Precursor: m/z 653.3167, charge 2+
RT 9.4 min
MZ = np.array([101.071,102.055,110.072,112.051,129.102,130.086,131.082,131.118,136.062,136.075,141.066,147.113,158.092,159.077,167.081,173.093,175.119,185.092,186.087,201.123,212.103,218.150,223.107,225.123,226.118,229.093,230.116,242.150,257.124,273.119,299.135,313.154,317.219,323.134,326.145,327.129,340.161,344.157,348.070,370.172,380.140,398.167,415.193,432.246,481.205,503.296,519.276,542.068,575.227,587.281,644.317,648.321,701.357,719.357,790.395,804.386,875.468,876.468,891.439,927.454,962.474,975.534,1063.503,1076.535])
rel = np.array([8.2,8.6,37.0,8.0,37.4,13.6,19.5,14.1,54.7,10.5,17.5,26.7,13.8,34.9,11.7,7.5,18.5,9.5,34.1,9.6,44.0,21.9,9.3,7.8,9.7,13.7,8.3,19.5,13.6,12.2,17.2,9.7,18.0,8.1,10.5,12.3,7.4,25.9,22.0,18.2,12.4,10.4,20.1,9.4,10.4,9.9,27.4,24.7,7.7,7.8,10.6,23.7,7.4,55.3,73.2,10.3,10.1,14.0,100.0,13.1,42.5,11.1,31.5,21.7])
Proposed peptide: ASANATAAESDVAK, high
Molecular formula: C52H88N16O23; Monoisotopic mass: 1304.6208 Da; Precursor error: -1.5 ppm; Backbone bonds with an ion: 12 of 13; Species: Saccharomyces cerevisiae; Neutral mass: 1304.619 Da; Cleavage: one end was not made by the enzyme; Residues the ladder does not order: A1-S2
Annotated peaks: 891.439 [y9]; 790.395 [y8]; 719.357 [y7]; 212.103 [b3-H2O]; 962.474 [y10]; 129.102 [y1-H2O]; 159.077 [b2]; 186.087 [internal AN]; 519.276 [y5]; 147.113 [y1]; 344.157 [b4]; 648.321 [y6]; 218.150 [y2]; 415.193 [b5]; 131.082 [a2]; 317.219 [y3]; 141.066 [b2-H2O]; 158.092 [internal AN-CO]; 257.124 [internal ANA]; 130.086 [y1-NH3]; 327.129 [b4-NH3]; 273.119 [internal SAN]; 644.317 [p-H2O^2]; 326.145 [b4-H2O]; 398.167 [b5-NH3]; 201.123 [y2-NH3]; 432.246 [y4]; 102.055 [immonium E]; 230.116 [b3]; 587.281 [b7]; 173.093 [internal AT]

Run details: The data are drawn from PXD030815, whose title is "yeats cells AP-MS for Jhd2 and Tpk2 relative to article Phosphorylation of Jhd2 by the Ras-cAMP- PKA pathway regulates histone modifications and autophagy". The sample originates from Saccharomyces cerevisiae. Recorded for this sample: material: affinity-purified protein complexes from cell lysate; medium: YPD rich medium; time: grown to OD600 1.0; extract: anti-FLAG or IgG bead affinity purification, on-bead trypsin digest. Enzymatic digestion was performed using trypsin. Precursors were fragmented using HCD; instrument: Q Exactive HF.